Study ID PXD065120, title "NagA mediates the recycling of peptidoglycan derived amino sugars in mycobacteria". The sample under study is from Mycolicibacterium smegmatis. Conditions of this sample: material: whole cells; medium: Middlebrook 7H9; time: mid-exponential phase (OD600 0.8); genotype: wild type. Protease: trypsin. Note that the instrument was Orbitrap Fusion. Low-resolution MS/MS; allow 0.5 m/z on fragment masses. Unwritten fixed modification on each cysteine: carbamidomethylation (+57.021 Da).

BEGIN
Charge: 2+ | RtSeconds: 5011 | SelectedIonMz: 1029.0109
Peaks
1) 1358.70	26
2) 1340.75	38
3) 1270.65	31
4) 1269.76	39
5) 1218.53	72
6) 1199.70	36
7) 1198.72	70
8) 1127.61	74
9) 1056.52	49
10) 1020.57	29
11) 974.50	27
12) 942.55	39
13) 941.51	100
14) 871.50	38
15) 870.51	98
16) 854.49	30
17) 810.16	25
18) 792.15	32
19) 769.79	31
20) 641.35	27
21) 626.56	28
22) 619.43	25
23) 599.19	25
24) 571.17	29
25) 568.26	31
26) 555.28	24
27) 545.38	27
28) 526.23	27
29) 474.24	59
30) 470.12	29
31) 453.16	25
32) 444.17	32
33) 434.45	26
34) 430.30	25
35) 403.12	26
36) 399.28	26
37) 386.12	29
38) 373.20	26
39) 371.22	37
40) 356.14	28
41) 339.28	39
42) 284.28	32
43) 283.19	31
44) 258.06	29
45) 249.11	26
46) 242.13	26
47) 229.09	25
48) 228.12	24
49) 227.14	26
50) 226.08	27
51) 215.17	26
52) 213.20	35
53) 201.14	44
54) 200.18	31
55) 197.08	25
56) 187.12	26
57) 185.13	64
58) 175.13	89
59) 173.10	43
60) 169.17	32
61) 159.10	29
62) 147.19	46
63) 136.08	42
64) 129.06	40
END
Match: AEGSDLGSAAAADAPGLESVLR
Chance of being right: 99%
Alternative assignments: -
Mods: none; Elemental formula: C85H141N25O34; Matched intensity: 39%; Bond coverage: 11 of 21; Source protein: DUF3027 domain-containing protein (MSMEG_5691, A0R436); Protein positions: 8-29; Order not fixed by the main ion series: A1-E2, S4-S8, P15-E18, S19-L21
Fragment matches: {"173.10": "a2", "175.13": "y1", "201.14": "b2", "258.06": "b3", "474.24": "y4", "555.28": "b6-H2O", "626.56": "y13-H2O++", "870.51": "y8", "871.50": "y8 13C", "941.51": "y9", "942.55": "y9 13C", "1056.52": "y10", "1127.61": "y11", "1198.72": "y12", "1199.70": "y12 13C", "1269.76": "y13", "1270.65": "y13 13C", "1340.75": "y14"}